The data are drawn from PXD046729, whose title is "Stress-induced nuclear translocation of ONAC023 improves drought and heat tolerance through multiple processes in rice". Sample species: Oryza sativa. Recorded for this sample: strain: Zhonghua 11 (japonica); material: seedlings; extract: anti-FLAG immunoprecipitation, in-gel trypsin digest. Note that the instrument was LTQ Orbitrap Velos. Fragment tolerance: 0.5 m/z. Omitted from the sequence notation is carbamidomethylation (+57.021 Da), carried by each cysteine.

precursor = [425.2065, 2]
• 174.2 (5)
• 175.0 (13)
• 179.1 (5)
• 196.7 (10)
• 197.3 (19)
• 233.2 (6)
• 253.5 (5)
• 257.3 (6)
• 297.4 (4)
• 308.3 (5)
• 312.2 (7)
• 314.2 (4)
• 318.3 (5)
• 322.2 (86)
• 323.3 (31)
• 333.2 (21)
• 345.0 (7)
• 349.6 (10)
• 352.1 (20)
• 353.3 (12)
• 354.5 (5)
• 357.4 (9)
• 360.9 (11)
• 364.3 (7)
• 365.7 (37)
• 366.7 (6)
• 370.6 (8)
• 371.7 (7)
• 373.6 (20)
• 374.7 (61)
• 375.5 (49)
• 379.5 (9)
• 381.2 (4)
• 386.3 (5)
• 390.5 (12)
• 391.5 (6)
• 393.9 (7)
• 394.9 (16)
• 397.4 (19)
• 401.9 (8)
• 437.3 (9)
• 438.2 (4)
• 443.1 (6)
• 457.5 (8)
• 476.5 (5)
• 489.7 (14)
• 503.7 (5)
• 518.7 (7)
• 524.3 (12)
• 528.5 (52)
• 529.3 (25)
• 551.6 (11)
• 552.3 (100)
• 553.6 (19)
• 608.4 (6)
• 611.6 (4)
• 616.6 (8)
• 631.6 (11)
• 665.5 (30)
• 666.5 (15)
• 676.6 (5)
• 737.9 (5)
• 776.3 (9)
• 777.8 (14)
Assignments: y1 175.0, y2 322.2, y3 437.3, y4 552.3, y5 665.5, y5^2 333.2, b5 528.5, b5 M+1 529.3, y5 M+1 666.5
Suggested sequence: IAIDDM[Oxidation]R
Reliability: 98%
PTMs: oxidation on M6
Theoretical neutral mass: 848.4062 Da
Precursor mass error: -9.1 ppm
Explained intensity: 36%
Bonds covered: 5 of 6
Precursor neutral mass: 848.398 Da
Order not fixed by the main ion series: I1-A2